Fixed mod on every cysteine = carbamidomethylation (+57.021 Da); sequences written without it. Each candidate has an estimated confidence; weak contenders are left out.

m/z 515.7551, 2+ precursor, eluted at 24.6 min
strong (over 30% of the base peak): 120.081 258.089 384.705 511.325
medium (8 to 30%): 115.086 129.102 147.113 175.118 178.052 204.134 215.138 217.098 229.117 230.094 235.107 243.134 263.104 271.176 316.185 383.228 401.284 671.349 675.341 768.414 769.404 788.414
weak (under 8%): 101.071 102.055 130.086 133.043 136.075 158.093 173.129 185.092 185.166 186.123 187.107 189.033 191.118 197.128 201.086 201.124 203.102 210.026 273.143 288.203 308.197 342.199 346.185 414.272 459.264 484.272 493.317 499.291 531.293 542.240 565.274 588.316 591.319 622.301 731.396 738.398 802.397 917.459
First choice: FDPCPPIGK (confidence 99%)
Mods: only the fixed ones; Molecular formula: C47H71N11O13S; Share of listed intensity explained: 56%; Backbone bonds with an ion: 6 of 8; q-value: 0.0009; Protein match: Protein CotJA (cotJA, Q45536)
Peak assignments: 120.08 Imm-F, 129.10 y1-H2O, 130.09 y1-NH3, 133.04 Imm-C(cam), 147.11 y1, 186.12 y2-H2O, 187.11 y2-NH3, 204.13 y2, 235.11 a2, 258.09 internal PC, 263.10 b2, 308.20 internal PPI, 384.71 y7++, 414.27 y4, 511.33 y5, 622.30 internal PCPPIG, 671.35 y6, 768.41 y7

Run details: The biological source of the sample is Bacillus subtilis. Peptides were generated by digestion with trypsin. Tandem mass spectra were obtained on Q Exactive.